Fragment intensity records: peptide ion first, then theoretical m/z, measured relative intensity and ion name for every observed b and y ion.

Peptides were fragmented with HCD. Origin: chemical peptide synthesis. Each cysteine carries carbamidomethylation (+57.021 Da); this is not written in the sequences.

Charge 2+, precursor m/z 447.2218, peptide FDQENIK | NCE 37
147.113 = 0.89 y1
260.197 = 0.45 y2
263.103 = 0.28 b2
374.240 = 0.70 y3
391.161 = 0.05 b3
503.282 = 0.45 y4
520.204 = 0.05 b4
631.341 = 0.43 y5
746.368 = 1.00 y6

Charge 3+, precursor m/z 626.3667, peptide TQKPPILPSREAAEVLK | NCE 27
147.113 = 0.04 y1
230.114 = 0.23 b2
260.197 = 0.02 y2
358.208 = 0.03 b3
359.265 = 0.01 y3
455.261 = 0.01 b4
559.838 = 0.01 b10 2+
606.851 = 0.01 y11 2+
663.393 = 0.01 y12 2+
665.398 = 0.01 b6
695.396 = 0.01 b13 2+
711.919 = 0.09 y13 2+
759.425 = 0.01 y7
759.917 = 0.02 b14 2+
760.446 = 1.00 y14 2+
778.482 = 0.01 b7
809.452 = 0.04 b15 2+
824.493 = 0.22 y15 2+
865.994 = 0.02 b16 2+
962.567 = 0.01 b9
1099.611 = 0.01 y10
1212.695 = 0.01 y11
1422.832 = 0.01 y13

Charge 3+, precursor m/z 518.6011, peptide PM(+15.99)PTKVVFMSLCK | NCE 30
147.113 = 0.74 y1
245.095 = 1.00 b2
307.143 = 0.65 y2
335.683 = 0.32 b6 2+
385.217 = 0.21 b7 2+
420.228 = 0.12 y3
507.260 = 0.63 y4
571.291 = 0.26 b5
638.300 = 0.75 y5
655.354 = 0.80 y11 2+
670.359 = 0.27 b6
728.872 = 0.21 y12 2+
785.368 = 0.98 y6
884.437 = 0.60 y7
983.505 = 0.13 y8

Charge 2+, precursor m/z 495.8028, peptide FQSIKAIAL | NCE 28
132.102 = 0.53 y1
203.139 = 0.41 y2
276.134 = 0.71 b2
316.223 = 0.02 y3
338.195 = 0.01 b6 2+
363.166 = 0.09 b3
387.260 = 0.01 y4
394.737 = 0.02 b7 2+
422.269 = 0.04 y8 2+
430.255 = 0.04 b8 2+
476.250 = 0.04 b4
515.355 = 0.17 y5
604.345 = 0.02 b5
628.439 = 0.11 y6
675.382 = 0.21 b6
715.471 = 1.00 y7
788.466 = 0.30 b7
843.530 = 0.06 y8
859.504 = 0.25 b8